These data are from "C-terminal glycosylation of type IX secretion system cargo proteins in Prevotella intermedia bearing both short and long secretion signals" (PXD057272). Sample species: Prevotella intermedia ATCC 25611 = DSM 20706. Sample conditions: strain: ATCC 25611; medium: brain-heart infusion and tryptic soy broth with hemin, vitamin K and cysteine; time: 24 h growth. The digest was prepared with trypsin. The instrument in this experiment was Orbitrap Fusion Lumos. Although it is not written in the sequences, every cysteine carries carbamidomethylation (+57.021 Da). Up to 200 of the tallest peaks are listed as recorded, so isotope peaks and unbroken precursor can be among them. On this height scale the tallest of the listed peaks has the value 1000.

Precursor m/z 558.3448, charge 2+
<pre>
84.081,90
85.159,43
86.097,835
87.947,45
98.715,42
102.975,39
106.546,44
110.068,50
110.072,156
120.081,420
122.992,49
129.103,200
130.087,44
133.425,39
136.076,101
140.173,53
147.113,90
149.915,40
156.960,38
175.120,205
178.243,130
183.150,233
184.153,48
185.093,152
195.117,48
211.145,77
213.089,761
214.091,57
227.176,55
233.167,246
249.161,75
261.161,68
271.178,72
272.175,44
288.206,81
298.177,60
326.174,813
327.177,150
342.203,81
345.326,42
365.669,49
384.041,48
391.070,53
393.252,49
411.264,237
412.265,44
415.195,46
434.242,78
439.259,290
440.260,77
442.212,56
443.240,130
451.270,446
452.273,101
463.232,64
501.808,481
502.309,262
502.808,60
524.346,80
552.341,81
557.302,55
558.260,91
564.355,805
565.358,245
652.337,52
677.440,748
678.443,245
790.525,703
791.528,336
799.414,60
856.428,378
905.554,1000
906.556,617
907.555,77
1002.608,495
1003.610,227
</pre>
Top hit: LPDLLIYIR - 99%
Modifications: none | Chemical formula: C54H90N12O13 | Monoisotopic mass: 1114.6750 Da | Mass error: +0.0 ppm | Explained intensity: 78% | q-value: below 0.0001 | Observed mass: 1114.675 Da
Ion assignments: 86.097 imm. L/I | 136.076 imm. Y | 175.120 y1 | 183.150 a2 | 184.153 a2 isotope | 185.093 internal PD-CO | 211.145 b2 | 213.089 internal PD | 214.091 internal PD isotope | 227.176 internal LL | 271.178 y2-NH3 | 288.206 y2 | 298.177 a3 | 326.174 b3 | 327.177 b3 isotope | 342.203 internal DLL | 411.264 a4 | 412.265 a4 isotope | 434.242 y3-NH3 | 439.259 b4 | 440.260 b4 isotope | 451.270 y3 | 452.273 y3 isotope | 501.808 y8++ | 502.309 y8++ isotope | 502.808 y8++ 2nd isotope | 524.346 a5 | 552.341 b5 | 564.355 y4 | 565.358 y4 isotope | 677.440 y5 | 678.443 y5 isotope | 790.525 y6 | 791.528 y6 isotope | 905.554 y7 | 906.556 y7 isotope | 907.555 y7 2nd isotope | 1002.608 y8 | 1003.610 y8 isotope